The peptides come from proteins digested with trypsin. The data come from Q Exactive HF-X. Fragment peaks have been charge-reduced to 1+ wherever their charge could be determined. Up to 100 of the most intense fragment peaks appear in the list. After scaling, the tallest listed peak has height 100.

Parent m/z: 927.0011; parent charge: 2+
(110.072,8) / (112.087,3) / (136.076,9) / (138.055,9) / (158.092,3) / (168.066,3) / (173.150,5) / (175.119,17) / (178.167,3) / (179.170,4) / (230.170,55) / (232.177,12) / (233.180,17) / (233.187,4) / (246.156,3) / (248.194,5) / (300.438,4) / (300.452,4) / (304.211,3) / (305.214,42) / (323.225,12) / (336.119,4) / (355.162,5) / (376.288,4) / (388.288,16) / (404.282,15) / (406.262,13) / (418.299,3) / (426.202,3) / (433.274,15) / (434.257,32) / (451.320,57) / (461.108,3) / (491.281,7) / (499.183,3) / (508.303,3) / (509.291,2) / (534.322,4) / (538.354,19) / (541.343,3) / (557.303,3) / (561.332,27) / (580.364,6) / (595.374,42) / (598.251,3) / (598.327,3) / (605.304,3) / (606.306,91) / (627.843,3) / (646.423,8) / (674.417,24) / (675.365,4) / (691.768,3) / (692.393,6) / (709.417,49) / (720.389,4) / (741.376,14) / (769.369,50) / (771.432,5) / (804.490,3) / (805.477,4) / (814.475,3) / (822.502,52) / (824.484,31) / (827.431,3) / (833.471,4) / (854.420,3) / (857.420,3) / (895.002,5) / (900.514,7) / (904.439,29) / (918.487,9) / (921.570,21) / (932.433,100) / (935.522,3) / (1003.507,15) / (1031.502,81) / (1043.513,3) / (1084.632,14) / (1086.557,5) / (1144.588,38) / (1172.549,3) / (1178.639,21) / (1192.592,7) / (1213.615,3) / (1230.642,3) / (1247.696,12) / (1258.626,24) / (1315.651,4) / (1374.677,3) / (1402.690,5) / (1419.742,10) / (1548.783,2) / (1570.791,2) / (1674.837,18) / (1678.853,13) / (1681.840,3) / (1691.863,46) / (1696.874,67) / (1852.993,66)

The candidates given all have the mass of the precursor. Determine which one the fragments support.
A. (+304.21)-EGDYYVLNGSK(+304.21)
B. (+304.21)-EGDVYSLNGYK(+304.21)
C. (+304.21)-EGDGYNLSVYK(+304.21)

Choose A, (+304.21)-EGDYYVLNGSK(+304.21).

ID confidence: 99%
Assignments: 451.320 [y1 +K(+304.21)]; 538.354 [y2 +S]; 595.374 [y3 +G]; 709.417 [y4 +N]; 822.502 [y5 +L]; 921.570 [y6 +V]; 1084.632 [y7 +Y]; 1247.696 [y8 +Y]; 1419.742 [y10 +GD]; 434.257 [b1 +(+304.21)-E]; 491.281 [b2 +G]; 606.306 [b3 +D]; 769.369 [b4 +Y]; 932.433 [b5 +Y]; 1031.502 [b6 +V]; 1144.588 [b7 +L]; 1258.626 [b8 +N]; 1315.651 [b9 +G]; 1402.690 [b10 +S]; 692.393 [y4-NH3]; 804.490 [y5-H2O]; 805.477 [y5-NH3]; 406.262 [a1]; 741.376 [a4]; 904.439 [a5]; 1003.507 [a6]; 1230.642 [a8]; 918.487 [precursor-NH3^2+]; 1852.993 [precursor]; 336.119 [int. GDY]; 426.202 [int. YYV]; 499.183 [int. GDYY]; 136.076 [immonium Y]; 305.214 [intact tag]